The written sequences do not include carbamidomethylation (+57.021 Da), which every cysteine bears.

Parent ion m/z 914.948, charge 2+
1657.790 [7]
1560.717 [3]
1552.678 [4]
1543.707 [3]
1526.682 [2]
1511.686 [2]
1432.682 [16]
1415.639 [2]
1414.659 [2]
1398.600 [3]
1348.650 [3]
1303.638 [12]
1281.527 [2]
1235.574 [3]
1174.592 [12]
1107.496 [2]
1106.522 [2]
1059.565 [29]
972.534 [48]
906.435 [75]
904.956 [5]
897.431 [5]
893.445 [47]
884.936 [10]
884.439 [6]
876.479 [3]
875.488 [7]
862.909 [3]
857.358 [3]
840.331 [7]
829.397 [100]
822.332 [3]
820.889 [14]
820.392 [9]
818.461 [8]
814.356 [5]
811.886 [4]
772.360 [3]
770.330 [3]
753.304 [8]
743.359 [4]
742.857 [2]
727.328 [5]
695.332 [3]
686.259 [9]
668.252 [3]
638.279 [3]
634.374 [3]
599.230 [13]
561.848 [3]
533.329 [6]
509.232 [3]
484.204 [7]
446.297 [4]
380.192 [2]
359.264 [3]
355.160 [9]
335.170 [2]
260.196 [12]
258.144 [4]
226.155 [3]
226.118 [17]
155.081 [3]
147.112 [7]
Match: (carb)-KPQEEDSPGPSTSSVLK
Est. probability: 99%
Modifications: carbamylation on the N-terminus; Elemental formula: C76H125N21O31; Calculated monoisotopic mass: 1827.8850 Da; Intensity explained: 77%; Cleavages seen: 14 of 16; Measured neutral mass: 1827.881 Da; Stretches of unproven order: P2-Q3, P10-S11
Peak identities: y1 = 147.112; y2 = 260.196; y3 = 359.264; y4 = 446.297; y5 = 533.329; y6 = 634.374; y8 = 818.461; y9 = 875.488; y10 = 972.534; y11 = 1059.565; y12 = 1174.592; y13 = 1303.638; y14 = 1432.682; y16 = 1657.790; y16^2+ = 829.397; b6 = 770.330; b7 = 857.358; y14-H2O = 1414.659; y14-NH3 = 1415.639; y15-NH3 = 1543.707; y15-NH3^2+ = 772.360; y16-H2O^2+ = 820.392; y16-NH3^2+ = 820.889; b3-NH3 = 380.192; b4-NH3 = 509.232; b5-NH3 = 638.279; b6-NH3 = 753.304; b7-NH3 = 840.331; b15-NH3 = 1552.678; precursor-NH3^2+ = 906.435; int(PG) = 155.081; int(PQ) = 226.118; int(PQE) = 355.160; int(PQEE) = 484.204; int(PQEED) = 599.230; int(PQEEDS) = 686.259

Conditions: The sample material stems from Homo sapiens. Peptides were produced with trypsin as the protease. Fragmented by HCD.